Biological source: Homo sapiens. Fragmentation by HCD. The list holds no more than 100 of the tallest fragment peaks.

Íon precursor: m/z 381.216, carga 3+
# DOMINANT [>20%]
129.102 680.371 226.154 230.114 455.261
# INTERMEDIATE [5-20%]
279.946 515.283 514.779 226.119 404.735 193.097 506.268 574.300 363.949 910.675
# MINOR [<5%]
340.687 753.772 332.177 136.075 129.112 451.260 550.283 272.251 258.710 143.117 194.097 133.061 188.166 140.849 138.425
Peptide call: IGYKPQPKPN
Match confidence: near certain
Mods: none
Calculated mass: 1140.6291 Da
Share of listed intensity explained: 54%
Species: Homo sapiens
Measured neutral mass: 1140.626 Da
Peaks accounted for: 680.371 [y6] | 226.154 [internal KP] | 230.114 [y2] | 455.261 [y4] | 514.779 [y9^2+] | 226.119 [internal PQ] | 404.735 [y7^2+] | 506.268 [y9-NH3^2+] | 340.687 [y6^2+] | 332.177 [y6-NH3^2+] | 136.075 [immonium Y] | 143.117 [a2] | 133.061 [y1]